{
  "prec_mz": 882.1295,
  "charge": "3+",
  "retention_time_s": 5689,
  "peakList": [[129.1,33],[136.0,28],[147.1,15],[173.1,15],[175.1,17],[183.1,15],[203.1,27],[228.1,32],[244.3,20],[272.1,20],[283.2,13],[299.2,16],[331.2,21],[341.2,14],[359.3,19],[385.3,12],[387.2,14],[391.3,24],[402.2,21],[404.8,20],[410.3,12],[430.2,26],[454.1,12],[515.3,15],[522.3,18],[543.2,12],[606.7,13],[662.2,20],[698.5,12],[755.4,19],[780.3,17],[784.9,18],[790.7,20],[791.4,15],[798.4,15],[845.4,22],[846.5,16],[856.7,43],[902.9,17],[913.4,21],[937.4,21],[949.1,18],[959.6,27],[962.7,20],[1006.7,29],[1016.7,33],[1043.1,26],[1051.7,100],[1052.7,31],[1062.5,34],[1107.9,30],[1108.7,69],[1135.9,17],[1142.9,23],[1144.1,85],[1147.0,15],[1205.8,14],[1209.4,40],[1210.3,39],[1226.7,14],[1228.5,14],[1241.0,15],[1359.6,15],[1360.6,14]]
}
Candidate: AGVMALANLLQIQRHDDYLMMLK (confident, 99%)
Modified residues: none
Mass error: -1.2 ppm
Intensity explained: 40%
Fragment ions: {"y17 2+": 1051.7, "y19 2+": 1144.1, "y20 2+": 1209.4, "b19 2+": 1062.5, "b2": 129.1, "b3": 228.1, "y18 2+": 1107.9, "imm(Y)": 136.0, "b5": 430.2, "y3": 391.3, "a5": 402.2, "a4": 331.2, "y7": 913.4, "b4": 359.3, "y4": 522.3, "y14 2+": 902.9, "y6": 798.4, "y1": 147.1, "b4-H2O": 341.2, "b6": 543.2}

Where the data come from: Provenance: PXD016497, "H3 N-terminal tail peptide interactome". This one is from Xenopus laevis. The enzyme used for digestion was trypsin. The instrument was Orbitrap Fusion, and the fragmentation method was HCD. The fragment scans are low resolution (about ±0.5 m/z).